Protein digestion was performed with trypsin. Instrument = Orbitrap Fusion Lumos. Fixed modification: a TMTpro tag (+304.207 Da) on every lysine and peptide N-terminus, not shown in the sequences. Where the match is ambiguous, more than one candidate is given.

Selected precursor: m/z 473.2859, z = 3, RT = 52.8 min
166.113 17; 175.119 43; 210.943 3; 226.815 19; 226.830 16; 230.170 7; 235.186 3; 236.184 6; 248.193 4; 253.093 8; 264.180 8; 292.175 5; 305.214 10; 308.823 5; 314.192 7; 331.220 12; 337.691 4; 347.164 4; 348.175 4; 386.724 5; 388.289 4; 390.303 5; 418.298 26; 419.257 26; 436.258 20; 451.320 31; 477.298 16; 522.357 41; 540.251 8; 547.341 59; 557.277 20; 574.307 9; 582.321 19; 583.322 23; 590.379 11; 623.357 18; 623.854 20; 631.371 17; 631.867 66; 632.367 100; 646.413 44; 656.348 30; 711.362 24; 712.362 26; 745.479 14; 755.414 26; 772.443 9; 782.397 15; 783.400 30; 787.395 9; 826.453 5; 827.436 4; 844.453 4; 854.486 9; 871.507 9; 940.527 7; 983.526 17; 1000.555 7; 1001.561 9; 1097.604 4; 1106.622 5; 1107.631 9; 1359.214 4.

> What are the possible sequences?
LEVVVNERR (99%)

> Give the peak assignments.
166.113 -> y2++, 175.119 -> y1, 305.214 -> whole tag, 314.192 -> y2-NH3, 331.220 -> y2, 386.724 -> y6++, 390.303 -> a1, 418.298 -> b1, 436.258 -> y7++, 547.341 -> b2, 557.277 -> y4-NH3, 574.307 -> y4, 646.413 -> b3, 656.348 -> y5-NH3, 745.479 -> b4, 755.414 -> y6-NH3, 772.443 -> y6, 854.486 -> y7-NH3, 871.507 -> y7, 983.526 -> y8-NH3, 1000.555 -> y8

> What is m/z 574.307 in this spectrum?
m/z 574.307 is due to y4, that is, the last 4 residues (NERR), charge 1+.